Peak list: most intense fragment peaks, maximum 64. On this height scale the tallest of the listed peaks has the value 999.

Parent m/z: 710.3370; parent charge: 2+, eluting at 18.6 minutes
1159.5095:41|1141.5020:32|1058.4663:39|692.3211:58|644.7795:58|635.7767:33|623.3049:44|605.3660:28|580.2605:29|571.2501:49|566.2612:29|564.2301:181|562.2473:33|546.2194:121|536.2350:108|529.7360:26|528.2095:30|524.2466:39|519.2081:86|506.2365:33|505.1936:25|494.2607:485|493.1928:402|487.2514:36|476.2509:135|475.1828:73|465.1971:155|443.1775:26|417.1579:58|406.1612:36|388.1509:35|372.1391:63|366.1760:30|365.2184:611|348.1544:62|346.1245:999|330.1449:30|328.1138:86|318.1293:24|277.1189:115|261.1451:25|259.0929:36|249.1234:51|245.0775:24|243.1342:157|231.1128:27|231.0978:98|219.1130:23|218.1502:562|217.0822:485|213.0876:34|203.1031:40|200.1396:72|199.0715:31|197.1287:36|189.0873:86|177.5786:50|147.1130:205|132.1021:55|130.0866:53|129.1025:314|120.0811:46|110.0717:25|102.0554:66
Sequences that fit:
  DDKKPETDETEI (very weak, 35%)
  none of these (moderate, 65%)
Ion assignments: {"102.0554": "immonium E", "132.1021": "y1", "243.1342": "y2-H2O", "261.1451": "y2", "487.2514": "b4", "529.7360": "b9++", "571.2501": "b10-H2O++", "580.2605": "b10++", "635.7767": "b11-H2O++", "644.7795": "b11++", "1058.4663": "b9", "1141.5020": "b10-H2O", "1159.5095": "b10"}

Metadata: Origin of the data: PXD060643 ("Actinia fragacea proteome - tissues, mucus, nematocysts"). Sample organism: Actinia fragacea. Sample conditions: extract: SDT buffer protein extract, trypsin digest. Peptides were produced with trypsin as the protease. Mass spectrometer Q Exactive HF, fragmentation HCD.